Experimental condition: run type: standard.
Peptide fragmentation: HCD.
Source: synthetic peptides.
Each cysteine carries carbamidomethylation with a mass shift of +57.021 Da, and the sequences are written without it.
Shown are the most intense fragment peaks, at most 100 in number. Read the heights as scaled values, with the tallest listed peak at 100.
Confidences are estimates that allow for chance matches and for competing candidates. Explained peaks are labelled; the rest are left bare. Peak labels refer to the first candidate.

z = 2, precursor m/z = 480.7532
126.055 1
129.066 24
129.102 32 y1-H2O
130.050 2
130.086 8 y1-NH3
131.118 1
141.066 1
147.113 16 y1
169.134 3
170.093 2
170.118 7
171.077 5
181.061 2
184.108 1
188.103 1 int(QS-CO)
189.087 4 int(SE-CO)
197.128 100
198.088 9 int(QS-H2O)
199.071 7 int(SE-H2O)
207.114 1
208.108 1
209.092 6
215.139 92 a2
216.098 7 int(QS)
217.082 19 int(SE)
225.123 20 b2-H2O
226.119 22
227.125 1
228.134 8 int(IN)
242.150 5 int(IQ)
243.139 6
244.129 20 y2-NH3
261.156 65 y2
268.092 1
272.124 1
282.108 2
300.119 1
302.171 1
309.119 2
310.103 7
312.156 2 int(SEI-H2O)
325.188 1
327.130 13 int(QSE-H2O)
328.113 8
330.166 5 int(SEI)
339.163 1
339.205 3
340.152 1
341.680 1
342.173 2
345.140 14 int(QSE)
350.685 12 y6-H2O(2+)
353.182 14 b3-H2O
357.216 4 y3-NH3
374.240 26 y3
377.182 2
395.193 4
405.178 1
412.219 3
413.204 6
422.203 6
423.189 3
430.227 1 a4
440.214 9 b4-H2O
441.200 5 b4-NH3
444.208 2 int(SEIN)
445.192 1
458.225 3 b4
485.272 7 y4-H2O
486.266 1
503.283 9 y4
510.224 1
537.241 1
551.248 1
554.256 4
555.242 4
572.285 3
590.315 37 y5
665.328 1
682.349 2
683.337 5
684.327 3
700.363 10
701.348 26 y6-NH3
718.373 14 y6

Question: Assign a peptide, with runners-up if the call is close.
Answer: EIQSEINK (prob. 99%)

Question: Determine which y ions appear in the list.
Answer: y1, y2, y3, y4, y5 and y6.

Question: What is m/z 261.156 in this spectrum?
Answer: The signal at m/z 261.156 is annotated y2: the last 2 residues (NK), charge 1+.

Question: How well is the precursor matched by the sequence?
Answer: With a calculated m/z of 480.7535, the error comes to -0.5 ppm.

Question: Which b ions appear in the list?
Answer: b4.